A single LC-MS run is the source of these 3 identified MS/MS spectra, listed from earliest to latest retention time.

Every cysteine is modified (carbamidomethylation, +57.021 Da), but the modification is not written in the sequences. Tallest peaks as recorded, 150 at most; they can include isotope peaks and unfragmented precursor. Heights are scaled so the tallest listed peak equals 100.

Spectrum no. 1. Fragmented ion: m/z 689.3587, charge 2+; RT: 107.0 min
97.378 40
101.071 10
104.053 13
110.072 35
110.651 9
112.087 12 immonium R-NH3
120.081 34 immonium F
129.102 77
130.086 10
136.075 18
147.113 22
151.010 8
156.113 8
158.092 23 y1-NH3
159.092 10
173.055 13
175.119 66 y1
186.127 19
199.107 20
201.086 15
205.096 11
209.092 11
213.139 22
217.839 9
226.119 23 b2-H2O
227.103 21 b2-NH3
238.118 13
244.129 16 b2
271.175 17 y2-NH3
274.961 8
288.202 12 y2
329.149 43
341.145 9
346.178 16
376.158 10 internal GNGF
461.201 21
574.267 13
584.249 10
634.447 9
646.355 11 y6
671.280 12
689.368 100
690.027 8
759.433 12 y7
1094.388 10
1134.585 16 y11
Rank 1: KDGNGFISAAELR
Posterior probability: 85%
Not ruled out: none
Modifications: none | Calculated mass: 1376.7048 Da

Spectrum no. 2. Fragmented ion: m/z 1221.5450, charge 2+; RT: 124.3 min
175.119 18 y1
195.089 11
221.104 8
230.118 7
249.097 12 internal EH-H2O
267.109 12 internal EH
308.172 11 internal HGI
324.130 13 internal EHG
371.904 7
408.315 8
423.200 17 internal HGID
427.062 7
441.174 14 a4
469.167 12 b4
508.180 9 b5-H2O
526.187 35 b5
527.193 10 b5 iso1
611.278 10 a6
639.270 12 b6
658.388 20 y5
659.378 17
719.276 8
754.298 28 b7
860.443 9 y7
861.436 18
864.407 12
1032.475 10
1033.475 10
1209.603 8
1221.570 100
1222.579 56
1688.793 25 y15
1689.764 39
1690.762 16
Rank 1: SDEHGIDPTGTYHGDSDLQLER
Posterior probability: 90%
Not ruled out: none
Modifications: none | Calculated mass: 2441.0731 Da

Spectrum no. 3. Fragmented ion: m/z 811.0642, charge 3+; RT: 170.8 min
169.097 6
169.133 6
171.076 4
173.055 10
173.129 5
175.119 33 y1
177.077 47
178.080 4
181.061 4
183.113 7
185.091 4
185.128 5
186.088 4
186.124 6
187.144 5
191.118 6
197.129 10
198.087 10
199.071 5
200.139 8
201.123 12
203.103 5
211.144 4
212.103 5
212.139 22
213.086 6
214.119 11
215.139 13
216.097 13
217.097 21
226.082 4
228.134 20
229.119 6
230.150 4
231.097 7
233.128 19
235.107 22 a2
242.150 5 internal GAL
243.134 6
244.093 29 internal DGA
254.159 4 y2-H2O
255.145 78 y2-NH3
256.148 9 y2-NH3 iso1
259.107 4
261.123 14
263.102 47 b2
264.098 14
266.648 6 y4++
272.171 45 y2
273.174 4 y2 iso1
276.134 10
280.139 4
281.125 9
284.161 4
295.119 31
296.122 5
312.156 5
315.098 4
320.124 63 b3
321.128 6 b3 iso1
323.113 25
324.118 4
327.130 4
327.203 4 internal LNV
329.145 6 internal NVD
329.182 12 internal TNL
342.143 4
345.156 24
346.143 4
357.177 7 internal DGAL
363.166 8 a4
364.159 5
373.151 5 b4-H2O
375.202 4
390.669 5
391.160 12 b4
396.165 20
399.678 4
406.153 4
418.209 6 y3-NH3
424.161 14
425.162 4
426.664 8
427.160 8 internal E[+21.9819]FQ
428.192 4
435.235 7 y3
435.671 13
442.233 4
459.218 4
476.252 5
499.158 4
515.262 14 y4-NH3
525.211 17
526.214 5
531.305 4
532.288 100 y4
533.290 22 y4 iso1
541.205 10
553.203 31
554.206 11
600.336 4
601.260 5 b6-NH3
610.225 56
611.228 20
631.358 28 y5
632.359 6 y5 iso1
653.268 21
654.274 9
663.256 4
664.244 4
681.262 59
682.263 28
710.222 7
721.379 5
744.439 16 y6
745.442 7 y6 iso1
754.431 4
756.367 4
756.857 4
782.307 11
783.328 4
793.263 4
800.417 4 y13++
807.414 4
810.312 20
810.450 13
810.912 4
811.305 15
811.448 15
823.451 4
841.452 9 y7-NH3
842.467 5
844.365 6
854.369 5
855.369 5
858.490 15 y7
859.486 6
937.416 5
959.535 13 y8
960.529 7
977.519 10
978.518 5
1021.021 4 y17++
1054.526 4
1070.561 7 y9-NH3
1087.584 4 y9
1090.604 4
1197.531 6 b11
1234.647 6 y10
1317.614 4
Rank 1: FDGALNVDITEFQTNLVPYPR, carrying a sodium ion in place of a proton (+21.982 Da) at an undetermined site
Posterior probability: 90%
Not ruled out: none

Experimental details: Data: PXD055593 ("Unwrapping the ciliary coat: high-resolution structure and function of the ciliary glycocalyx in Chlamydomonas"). Sample origin: Chlamydomonas reinhardtii. The study characterises the ciliary glycocalyx of Chlamydomonas reinhardtii, whose main component is the mucin-like glycoprotein FMG1B, using cryo-EM, cryo-ET and proteomics, and compares wild type with fmg1b and fmg1a-fmg1b mutants. The runs deposited here are in-source CID LC-MS/MS analyses of isolated cilia from the wild-type strain, used to identify N-glycosites of FMG1B. Protease used: trypsin. Instrument = Q Exactive HF; fragmentation = HCD.